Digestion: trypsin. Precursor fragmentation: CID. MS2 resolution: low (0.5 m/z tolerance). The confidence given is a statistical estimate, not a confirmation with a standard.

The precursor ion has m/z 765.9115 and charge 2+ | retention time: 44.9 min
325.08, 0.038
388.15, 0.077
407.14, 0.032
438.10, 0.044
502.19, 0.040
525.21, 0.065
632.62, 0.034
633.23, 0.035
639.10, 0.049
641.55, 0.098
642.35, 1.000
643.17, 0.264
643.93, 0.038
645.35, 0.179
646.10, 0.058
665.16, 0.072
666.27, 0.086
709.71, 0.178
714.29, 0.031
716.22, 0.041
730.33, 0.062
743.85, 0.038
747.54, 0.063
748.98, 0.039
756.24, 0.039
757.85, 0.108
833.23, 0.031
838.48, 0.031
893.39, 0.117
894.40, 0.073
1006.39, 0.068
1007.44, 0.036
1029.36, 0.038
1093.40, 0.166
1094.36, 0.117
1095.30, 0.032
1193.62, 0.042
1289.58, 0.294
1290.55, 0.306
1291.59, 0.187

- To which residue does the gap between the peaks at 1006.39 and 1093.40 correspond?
  The two peaks differ by 87.01; this matches serine (S), residue mass 87.03.

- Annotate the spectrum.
  388.15 [y4+] | 502.19 [y5+] | 525.21 [b5+] | 645.35 [y12++] | 665.16 [y6+] | 709.71 [y13++] | 757.85 [p-NH3++] | 838.48 [a8+] | 893.39 [y8+] | 894.40 [y8+ isotope] | 1006.39 [y9+] | 1007.44 [y9+ isotope] | 1029.36 [b9+] | 1093.40 [y10+] | 1094.36 [y10+ isotope] | 1289.58 [y12+]

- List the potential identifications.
  (ac)-AKPVSIEVYNPSGK (secure)

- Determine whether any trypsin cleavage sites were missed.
  None.

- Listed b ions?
  b5 and b9.

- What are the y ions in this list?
  y4, y5, y6, y8, y9, y10, y12 and y13.

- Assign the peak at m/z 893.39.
  The peak at m/z 893.39 is the ion y8+, which here means the last 8 residues (EVYNPSGK), charge 1+.